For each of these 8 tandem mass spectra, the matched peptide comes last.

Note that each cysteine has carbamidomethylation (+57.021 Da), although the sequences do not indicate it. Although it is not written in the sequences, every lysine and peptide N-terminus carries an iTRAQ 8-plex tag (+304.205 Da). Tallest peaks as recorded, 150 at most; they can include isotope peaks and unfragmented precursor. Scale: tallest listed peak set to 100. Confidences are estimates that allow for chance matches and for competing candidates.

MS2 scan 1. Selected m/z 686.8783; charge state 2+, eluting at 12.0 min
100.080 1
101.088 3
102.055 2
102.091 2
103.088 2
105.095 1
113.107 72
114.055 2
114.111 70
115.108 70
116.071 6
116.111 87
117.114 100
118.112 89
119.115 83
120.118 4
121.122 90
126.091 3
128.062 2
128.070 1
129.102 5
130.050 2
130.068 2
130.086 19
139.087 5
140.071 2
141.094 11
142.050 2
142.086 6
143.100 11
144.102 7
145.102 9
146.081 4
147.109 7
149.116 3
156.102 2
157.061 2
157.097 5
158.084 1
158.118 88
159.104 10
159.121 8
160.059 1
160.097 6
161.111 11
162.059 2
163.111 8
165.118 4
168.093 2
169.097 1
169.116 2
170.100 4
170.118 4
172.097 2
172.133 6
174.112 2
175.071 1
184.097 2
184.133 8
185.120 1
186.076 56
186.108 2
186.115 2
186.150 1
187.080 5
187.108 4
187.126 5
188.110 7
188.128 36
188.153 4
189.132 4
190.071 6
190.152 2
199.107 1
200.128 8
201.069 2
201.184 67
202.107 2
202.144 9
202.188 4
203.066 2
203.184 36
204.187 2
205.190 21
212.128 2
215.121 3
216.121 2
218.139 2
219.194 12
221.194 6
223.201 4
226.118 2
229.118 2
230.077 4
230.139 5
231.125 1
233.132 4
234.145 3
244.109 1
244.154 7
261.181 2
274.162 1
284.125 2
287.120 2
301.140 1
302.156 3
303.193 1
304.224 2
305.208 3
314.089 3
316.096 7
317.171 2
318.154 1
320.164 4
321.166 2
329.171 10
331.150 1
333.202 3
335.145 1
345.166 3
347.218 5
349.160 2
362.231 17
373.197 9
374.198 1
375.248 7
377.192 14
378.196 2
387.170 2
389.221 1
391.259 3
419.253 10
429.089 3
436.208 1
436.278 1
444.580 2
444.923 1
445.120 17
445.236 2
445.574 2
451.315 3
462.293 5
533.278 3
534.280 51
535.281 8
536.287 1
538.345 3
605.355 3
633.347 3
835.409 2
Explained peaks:
reporter: 113.107
reporter: 114.111
reporter: 115.108
reporter: 116.111
reporter: 117.114
reporter: 118.112
reporter: 119.115
reporter: 120.118
reporter: 121.122
tag ion: 305.208
b1: 362.231
a2: 391.259
b2: 419.253
y1: 451.315
b3: 534.280
b3 M+1: 535.281
b3 M+2: 536.287
y2: 538.345
a4: 605.355
b4: 633.347
b6: 835.409
Best candidate: GGDVSDSK
Match confidence: high

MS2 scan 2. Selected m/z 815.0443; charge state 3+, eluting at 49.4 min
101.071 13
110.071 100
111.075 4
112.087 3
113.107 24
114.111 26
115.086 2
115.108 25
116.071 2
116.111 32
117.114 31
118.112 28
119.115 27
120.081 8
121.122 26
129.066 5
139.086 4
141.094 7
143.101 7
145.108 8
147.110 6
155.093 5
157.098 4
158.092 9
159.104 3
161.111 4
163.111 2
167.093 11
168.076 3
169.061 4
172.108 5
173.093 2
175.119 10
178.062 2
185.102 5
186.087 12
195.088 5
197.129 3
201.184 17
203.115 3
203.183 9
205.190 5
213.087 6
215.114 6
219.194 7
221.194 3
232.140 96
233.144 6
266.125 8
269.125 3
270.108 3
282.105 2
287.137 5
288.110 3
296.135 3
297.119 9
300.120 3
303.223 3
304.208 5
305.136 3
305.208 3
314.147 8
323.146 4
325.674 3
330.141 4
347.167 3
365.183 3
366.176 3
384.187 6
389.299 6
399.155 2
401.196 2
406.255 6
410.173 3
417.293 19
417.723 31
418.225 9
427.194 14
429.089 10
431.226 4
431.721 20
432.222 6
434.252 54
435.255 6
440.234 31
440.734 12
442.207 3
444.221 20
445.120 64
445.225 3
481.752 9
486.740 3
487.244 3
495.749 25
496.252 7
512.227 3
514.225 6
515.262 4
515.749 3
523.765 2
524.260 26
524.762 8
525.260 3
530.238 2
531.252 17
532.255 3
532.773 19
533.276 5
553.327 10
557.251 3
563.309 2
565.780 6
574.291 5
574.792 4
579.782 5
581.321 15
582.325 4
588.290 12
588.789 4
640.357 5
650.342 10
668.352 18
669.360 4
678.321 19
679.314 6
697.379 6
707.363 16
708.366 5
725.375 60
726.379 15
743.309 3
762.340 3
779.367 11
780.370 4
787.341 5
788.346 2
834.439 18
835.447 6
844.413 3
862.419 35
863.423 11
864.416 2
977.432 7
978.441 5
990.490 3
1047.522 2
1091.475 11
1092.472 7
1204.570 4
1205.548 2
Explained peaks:
imm. Q: 101.071
imm. H: 110.071
imm. H M+1: 111.075
imm. R-NH3: 112.087
reporter: 113.107
reporter: 114.111
reporter: 115.108
reporter: 116.111
reporter: 117.114
reporter: 118.112
reporter: 119.115
reporter: 121.122
y1-NH3: 158.092
internal GH-CO: 167.093
y1: 175.119
internal QG: 186.087
internal GH: 195.088
internal PD: 213.087
y2-NH3: 215.114
y2: 232.140
y2 M+1: 233.144
y5^2: 266.125
internal PDG: 270.108
internal SPD-H2O: 282.105
internal SPD: 300.120
tag ion: 305.208
internal QGQ: 314.147
internal GHQ: 323.146
y3-NH3: 330.141
y3: 347.167
a1: 406.255
internal SGHQ: 410.173
y4-NH3: 427.194
b5^2: 431.721
b5^2 M+1: 432.222
b1: 434.252
b1 M+1: 435.255
y4: 444.221
y4 M+1: 445.225
b6-H2O^2: 486.740
b6-H2O^2 M+1: 487.244
b6^2: 495.749
b6^2 M+1: 496.252
y5-NH3: 514.225
b7-H2O^2: 515.262
b7-NH3^2: 515.749
b7^2: 524.260
b7^2 M+1: 524.762
b7^2 M+2: 525.260
y5: 531.252
y5 M+1: 532.255
a2: 553.327
b2-H2O: 563.309
b8-NH3^2: 579.782
b2: 581.321
b2 M+1: 582.325
b8^2: 588.290
b8^2 M+1: 588.789
a3: 640.357
b3-H2O: 650.342
b3: 668.352
b3 M+1: 669.360
y6: 678.321
y6 M+1: 679.314
a4: 697.379
b4-H2O: 707.363
b4-H2O M+1: 708.366
b4: 725.375
b4 M+1: 726.379
y7-NH3: 762.340
y7: 779.367
y7 M+1: 780.370
b5-H2O: 844.413
y9-CH4SO: 977.432
y9-CH4SO M+1: 978.441
b6: 990.490
b7: 1047.522
y10-CH4SO: 1091.475
y10-CH4SO M+1: 1092.472
y11-CH4SO: 1204.570
Best candidate: EFSGHQGQINDM[+15.9949]TFSPDGR
Match confidence: very high

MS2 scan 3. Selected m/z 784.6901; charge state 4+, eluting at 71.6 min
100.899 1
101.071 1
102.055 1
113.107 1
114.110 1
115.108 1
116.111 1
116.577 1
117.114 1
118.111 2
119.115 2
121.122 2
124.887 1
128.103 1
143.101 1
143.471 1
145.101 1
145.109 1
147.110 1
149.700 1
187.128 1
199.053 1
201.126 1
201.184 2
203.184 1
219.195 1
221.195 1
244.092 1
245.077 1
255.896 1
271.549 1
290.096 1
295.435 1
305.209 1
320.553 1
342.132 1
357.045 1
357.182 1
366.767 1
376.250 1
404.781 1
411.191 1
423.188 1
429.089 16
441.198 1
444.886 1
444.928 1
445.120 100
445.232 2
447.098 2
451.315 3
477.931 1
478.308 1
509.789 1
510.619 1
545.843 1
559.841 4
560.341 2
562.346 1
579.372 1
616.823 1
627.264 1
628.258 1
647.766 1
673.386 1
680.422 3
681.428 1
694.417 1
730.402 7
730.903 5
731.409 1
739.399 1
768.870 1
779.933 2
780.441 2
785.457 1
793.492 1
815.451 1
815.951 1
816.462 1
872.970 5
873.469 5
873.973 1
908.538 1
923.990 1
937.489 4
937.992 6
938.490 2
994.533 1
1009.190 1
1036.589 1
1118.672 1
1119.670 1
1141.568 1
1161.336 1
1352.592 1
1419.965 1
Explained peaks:
imm. Q: 101.071
imm. E: 102.055
reporter: 113.107
reporter: 114.110
reporter: 115.108
reporter: 116.111
reporter: 117.114
reporter: 118.111
reporter: 119.115
reporter: 121.122
tag ion: 305.209
internal PED: 342.132
b1: 376.250
b2^2: 404.781
internal PEDV: 441.198
y1: 451.315
b3^2: 478.308
y6-H2O^2: 509.789
b4^2: 559.841
b4^2 M+1: 560.341
y2-NH3: 562.346
y2: 579.372
internal PEDVAD: 627.264
internal PEDVAD M+1: 628.258
y3: 680.422
y3 M+1: 681.428
b7^2: 730.402
b7^2 M+1: 730.903
b7^2 M+2: 731.409
b8^2: 779.933
b8^2 M+1: 780.441
b9^2: 815.451
b9^2 M+1: 815.951
b9^2 M+2: 816.462
b10^2: 872.970
b10^2 M+1: 873.469
b10^2 M+2: 873.973
y5: 908.538
b11^2: 937.489
b11^2 M+1: 937.992
b11^2 M+2: 938.490
y6: 1036.589
b4: 1118.672
b4 M+1: 1119.670
Best candidate: AKFYPEDVADELIQDITQK
Match confidence: very high

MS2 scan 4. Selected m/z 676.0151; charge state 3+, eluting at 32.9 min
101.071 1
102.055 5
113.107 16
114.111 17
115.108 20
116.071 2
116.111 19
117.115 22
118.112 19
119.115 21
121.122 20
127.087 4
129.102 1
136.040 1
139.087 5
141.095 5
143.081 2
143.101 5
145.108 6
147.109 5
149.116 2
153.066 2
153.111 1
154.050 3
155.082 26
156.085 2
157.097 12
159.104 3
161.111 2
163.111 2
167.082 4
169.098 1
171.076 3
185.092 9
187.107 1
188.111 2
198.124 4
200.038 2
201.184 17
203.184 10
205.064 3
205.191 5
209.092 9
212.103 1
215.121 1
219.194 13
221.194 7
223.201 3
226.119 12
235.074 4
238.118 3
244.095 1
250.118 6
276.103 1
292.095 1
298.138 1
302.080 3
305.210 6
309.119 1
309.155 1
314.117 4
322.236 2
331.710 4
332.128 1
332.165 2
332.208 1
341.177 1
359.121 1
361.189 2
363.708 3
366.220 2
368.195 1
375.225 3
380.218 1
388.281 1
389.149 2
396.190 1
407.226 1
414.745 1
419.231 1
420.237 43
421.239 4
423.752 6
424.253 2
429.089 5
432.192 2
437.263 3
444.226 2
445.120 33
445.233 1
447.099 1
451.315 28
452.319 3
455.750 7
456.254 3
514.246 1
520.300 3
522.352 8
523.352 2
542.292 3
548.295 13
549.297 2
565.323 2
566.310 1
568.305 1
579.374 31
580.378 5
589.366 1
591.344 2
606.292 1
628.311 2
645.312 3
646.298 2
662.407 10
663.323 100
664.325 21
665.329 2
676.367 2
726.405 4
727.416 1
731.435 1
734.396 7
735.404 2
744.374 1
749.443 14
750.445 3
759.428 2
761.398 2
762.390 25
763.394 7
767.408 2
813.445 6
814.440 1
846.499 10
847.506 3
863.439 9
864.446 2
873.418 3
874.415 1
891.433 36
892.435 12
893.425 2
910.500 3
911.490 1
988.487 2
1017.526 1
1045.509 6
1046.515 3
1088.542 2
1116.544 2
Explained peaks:
imm. Q: 101.071
imm. E: 102.055
reporter: 113.107
reporter: 114.111
reporter: 115.108
reporter: 116.111
reporter: 117.115
reporter: 118.112
reporter: 119.115
reporter: 121.122
internal PG-CO: 127.087
internal PG: 155.082
internal PG M+1: 156.085
internal PS-CO: 157.097
internal PS-H2O: 167.082
internal AP: 169.098
internal PS: 185.092
internal M[+15.9949]G: 205.064
internal PGA: 226.119
internal SM[+15.9949]: 235.074
internal QD: 244.095
internal M[+15.9949]GA: 276.103
internal SM[+15.9949]G: 292.095
tag ion: 305.210
internal PSM[+15.9949]-H2O: 314.117
y4-CH4SO^2: 331.710
internal PSM[+15.9949]: 332.128
y4-CH4SO^2 M+1: 332.208
y4^2: 363.708
y5-CH4SO^2: 375.225
internal PSM[+15.9949]G: 389.149
y5^2: 407.226
b1: 420.237
b1 M+1: 421.239
y6-CH4SO^2: 423.752
y6-CH4SO^2 M+1: 424.253
y1: 451.315
y1 M+1: 452.319
y6^2: 455.750
y6^2 M+1: 456.254
a2: 520.300
y2: 522.352
y2 M+1: 523.352
b2: 548.295
b2 M+1: 549.297
y9^2: 568.305
y3: 579.374
y3 M+1: 580.378
b3-H2O: 645.312
b3-NH3: 646.298
y4-CH4SO: 662.407
b3: 663.323
b3 M+1: 664.325
b3 M+2: 665.329
y4: 726.405
y4 M+1: 727.416
a4: 734.396
a4 M+1: 735.404
b4-H2O: 744.374
y5-CH4SO: 749.443
y5-CH4SO M+1: 750.445
b4: 762.390
b4 M+1: 763.394
y5: 813.445
y5 M+1: 814.440
y6-CH4SO: 846.499
y6-CH4SO M+1: 847.506
a5: 863.439
a5 M+1: 864.446
b5-H2O: 873.418
b5-H2O M+1: 874.415
b5: 891.433
b5 M+1: 892.435
b5 M+2: 893.425
y6: 910.500
y6 M+1: 911.490
b6: 988.487
b7: 1045.509
b7 M+1: 1046.515
a8: 1088.542
b8: 1116.544
Best candidate: DQDVEPGAPSM[+15.9949]GAK
Match confidence: very high

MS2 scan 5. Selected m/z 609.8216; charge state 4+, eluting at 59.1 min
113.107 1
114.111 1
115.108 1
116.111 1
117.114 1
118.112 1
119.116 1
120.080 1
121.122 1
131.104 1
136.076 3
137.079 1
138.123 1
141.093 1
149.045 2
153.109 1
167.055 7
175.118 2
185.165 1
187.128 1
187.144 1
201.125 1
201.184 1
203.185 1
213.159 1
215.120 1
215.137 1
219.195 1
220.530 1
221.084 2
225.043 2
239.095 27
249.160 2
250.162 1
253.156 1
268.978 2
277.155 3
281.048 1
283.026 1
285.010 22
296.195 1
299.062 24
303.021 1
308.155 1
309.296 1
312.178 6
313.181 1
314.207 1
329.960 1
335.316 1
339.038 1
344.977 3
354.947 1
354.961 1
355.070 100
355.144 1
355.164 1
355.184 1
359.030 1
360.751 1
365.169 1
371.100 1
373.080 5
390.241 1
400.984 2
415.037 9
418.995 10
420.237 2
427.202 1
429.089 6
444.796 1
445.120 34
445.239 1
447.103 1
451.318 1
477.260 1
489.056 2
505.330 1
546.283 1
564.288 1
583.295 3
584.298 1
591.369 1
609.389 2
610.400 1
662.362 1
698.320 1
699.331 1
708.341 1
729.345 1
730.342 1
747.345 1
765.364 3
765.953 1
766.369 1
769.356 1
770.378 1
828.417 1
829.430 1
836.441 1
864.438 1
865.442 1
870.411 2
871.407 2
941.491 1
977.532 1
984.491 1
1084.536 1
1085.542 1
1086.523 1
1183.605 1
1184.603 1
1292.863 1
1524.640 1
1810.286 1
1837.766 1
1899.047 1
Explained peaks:
reporter: 113.107
reporter: 114.111
reporter: 115.108
reporter: 116.111
reporter: 117.114
reporter: 118.112
reporter: 119.116
reporter: 121.122
imm. Y: 136.076
imm. Y M+1: 137.079
y1: 175.118
y2: 312.178
y2 M+1: 313.181
b1: 420.237
y3: 427.202
b2: 477.260
b3-H2O: 546.283
b3: 564.288
y5: 583.295
y5 M+1: 584.298
y6: 698.320
y6 M+1: 699.331
b5: 708.341
b6-H2O: 747.345
b6: 765.364
b6 M+1: 766.369
y7: 769.356
a7: 836.441
b7: 864.438
b7 M+1: 865.442
y8: 870.411
y8 M+1: 871.407
b8: 977.532
y10: 1084.536
y10 M+1: 1085.542
y11: 1183.605
y11 M+1: 1184.603
Best candidate: DGSSGGVIYLVTITADGVDHR
Match confidence: high

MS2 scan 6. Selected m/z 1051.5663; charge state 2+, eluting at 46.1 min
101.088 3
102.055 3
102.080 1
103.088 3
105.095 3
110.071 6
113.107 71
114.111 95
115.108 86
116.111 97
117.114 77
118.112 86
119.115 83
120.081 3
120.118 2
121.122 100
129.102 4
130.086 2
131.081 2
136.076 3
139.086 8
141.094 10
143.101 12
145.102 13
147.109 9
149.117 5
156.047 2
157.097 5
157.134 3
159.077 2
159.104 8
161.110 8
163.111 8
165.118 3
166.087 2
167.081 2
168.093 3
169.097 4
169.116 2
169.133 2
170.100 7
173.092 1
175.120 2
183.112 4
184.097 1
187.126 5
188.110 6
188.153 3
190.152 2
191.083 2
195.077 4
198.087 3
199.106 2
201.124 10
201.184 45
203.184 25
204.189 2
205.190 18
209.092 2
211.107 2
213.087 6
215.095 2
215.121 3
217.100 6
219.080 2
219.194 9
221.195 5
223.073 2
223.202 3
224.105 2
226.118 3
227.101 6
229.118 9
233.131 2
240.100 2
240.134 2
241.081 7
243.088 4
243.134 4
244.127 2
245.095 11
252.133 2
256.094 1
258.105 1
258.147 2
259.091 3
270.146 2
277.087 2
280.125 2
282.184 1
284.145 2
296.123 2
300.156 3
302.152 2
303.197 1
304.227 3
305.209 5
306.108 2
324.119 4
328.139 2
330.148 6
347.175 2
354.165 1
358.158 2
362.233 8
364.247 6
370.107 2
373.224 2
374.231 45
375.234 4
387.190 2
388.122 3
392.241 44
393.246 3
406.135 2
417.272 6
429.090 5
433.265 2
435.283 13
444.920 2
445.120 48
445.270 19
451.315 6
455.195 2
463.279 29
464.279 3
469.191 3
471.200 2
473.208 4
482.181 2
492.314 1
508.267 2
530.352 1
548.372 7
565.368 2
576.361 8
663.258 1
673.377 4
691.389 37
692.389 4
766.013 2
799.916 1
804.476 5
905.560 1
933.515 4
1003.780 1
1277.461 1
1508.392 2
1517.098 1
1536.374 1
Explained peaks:
imm. E: 102.055
reporter: 113.107
reporter: 114.111
reporter: 115.108
reporter: 116.111
reporter: 117.114
reporter: 118.112
reporter: 119.115
reporter: 120.118
reporter: 121.122
internal SGL-H2O: 240.134
internal SGL: 258.147
internal AID: 300.156
tag ion: 305.209
internal M[+15.9949]AS: 306.108
internal DLE: 358.158
a1: 364.247
b1: 392.241
b1 M+1: 393.246
a2: 435.283
b2-H2O: 445.270
y1: 451.315
b2: 463.279
b2 M+1: 464.279
a3: 548.372
b3: 576.361
b4-H2O: 673.377
b4: 691.389
b4 M+1: 692.389
b5: 804.476
b6: 933.515
Best candidate: SAIDLEEM[+15.9949]ASGLNK
Match confidence: very high

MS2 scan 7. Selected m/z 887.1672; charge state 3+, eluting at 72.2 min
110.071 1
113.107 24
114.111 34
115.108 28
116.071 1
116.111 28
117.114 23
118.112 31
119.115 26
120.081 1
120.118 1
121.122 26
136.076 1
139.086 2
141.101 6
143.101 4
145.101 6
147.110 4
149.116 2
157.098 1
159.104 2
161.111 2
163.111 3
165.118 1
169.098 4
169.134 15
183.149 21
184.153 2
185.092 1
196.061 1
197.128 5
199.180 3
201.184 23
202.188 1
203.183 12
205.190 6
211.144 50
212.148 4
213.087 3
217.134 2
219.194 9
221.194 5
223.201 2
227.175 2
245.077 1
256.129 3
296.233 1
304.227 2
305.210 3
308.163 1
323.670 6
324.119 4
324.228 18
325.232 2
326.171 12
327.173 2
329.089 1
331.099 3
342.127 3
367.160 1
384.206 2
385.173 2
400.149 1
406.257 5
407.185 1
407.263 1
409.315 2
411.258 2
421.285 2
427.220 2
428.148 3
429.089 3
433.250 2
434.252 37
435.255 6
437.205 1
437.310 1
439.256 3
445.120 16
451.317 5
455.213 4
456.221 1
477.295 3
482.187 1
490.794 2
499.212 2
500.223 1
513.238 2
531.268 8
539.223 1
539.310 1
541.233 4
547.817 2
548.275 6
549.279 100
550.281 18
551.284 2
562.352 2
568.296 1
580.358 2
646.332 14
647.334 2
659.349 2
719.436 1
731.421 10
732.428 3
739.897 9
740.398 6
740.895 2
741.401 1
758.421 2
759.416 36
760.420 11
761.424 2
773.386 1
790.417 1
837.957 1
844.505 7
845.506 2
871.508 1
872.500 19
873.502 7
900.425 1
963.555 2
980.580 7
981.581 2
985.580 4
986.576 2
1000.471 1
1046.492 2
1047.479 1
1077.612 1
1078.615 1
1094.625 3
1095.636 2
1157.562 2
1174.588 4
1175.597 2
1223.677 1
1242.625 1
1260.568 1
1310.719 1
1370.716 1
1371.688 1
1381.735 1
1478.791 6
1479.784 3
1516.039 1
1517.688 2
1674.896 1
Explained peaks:
reporter: 113.107
reporter: 114.111
reporter: 115.108
reporter: 116.111
reporter: 117.114
reporter: 118.112
reporter: 119.115
reporter: 120.118
reporter: 121.122
internal PA-CO: 141.101
internal PA: 169.098
internal PV-CO: 169.134
internal PL-CO: 183.149
internal PL-CO M+1: 184.153
internal DP-CO: 185.092
internal PV: 197.128
internal LI-CO: 199.180
internal PL: 211.144
internal PL M+1: 212.148
internal DP: 213.087
internal LI: 227.175
internal PAS: 256.129
tag ion: 305.210
internal PLI: 324.228
internal PLI M+1: 325.232
internal DPL: 326.171
internal DPL M+1: 327.173
internal PASE: 385.173
a1: 406.257
internal IPVP: 407.263
b1: 434.252
b1 M+1: 435.255
internal PLII: 437.310
internal DPLI: 439.256
y1: 451.317
y5^2: 490.794
internal PASEN: 499.212
internal PASEN M+1: 500.223
b2-H2O: 531.268
y6^2: 547.817
b2: 549.279
b2 M+1: 550.281
b2 M+2: 551.284
y2-H2O: 562.352
y2: 580.358
b3: 646.332
b3 M+1: 647.334
y3-NH3: 719.436
a4: 731.421
a4 M+1: 732.428
y10^2: 739.897
y10^2 M+1: 740.398
y10^2 M+2: 740.895
y10^2 M+3: 741.401
b4: 759.416
b4 M+1: 760.420
b4 M+2: 761.424
y12^2: 837.957
a5: 844.505
a5 M+1: 845.506
b5: 872.500
b5 M+1: 873.502
y5-NH3: 963.555
y5: 980.580
y5 M+1: 981.581
b6: 985.580
b6 M+1: 986.576
y6: 1094.625
y6 M+1: 1095.636
y7: 1223.677
y9: 1381.735
y10: 1478.791
y10 M+1: 1479.784
y12: 1674.896
Best candidate: EDPLIIPVPASENPFREK
Match confidence: very high

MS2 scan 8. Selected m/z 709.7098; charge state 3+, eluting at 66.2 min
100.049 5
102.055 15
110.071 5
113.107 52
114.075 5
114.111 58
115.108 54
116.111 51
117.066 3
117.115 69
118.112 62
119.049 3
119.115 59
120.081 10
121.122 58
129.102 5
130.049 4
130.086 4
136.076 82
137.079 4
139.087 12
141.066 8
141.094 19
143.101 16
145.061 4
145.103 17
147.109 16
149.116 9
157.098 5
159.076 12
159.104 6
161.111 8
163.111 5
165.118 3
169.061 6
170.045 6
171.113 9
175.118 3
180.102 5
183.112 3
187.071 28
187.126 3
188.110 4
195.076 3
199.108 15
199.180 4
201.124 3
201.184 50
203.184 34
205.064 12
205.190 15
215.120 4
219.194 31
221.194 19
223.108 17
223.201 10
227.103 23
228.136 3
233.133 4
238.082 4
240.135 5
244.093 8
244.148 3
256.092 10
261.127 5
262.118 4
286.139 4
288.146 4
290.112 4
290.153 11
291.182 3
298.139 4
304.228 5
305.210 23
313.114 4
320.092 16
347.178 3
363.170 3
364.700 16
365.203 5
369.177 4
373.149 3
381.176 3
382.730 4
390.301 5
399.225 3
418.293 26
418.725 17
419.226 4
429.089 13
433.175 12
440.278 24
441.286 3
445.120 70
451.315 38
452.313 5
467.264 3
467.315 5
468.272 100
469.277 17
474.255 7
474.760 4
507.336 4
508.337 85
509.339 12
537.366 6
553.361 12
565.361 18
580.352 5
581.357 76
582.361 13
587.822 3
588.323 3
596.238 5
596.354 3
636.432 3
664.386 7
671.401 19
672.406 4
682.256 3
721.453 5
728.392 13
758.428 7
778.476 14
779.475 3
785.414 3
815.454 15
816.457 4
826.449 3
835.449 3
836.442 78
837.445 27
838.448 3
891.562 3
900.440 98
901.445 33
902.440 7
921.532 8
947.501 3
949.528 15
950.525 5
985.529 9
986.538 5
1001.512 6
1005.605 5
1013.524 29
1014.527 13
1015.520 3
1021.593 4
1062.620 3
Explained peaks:
imm. E: 102.055
reporter: 113.107
reporter: 114.111
reporter: 115.108
reporter: 116.111
reporter: 117.115
reporter: 118.112
reporter: 119.115
reporter: 121.122
imm. Y: 136.076
imm. Y M+1: 137.079
internal GEG: 244.093
internal GDL: 286.139
tag ion: 305.210
internal M[+15.9949]GD: 320.092
y5-H2O^2: 399.225
internal LM[+15.9949]GD: 433.175
a1: 440.278
a1 M+1: 441.286
y1: 451.315
y1 M+1: 452.313
b1: 468.272
b1 M+1: 469.277
y2: 508.337
y2 M+1: 509.339
a2: 553.361
b2: 581.357
b2 M+1: 582.361
b3-CH4SO: 664.386
y3: 671.401
y3 M+1: 672.406
b3: 728.392
y4: 758.428
b4: 785.414
y5: 815.454
y5 M+1: 816.457
b5-CH4SO: 836.442
b5-CH4SO M+1: 837.445
b5-CH4SO M+2: 838.448
b5: 900.440
b5 M+1: 901.445
b5 M+2: 902.440
b6-CH4SO: 949.528
b6-CH4SO M+1: 950.525
a6: 985.529
a6 M+1: 986.538
y7: 1001.512
b6: 1013.524
b6 M+1: 1014.527
b6 M+2: 1015.520
b7-CH4SO: 1062.620
Best candidate: YLM[+15.9949]GDLLGEGSYGK
Match confidence: very high

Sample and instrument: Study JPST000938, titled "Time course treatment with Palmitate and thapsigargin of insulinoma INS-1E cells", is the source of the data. Species of origin: Rattus rattus. The protease used was trypsin. Recorded with HCD fragmentation (instrument: LTQ Orbitrap Velos).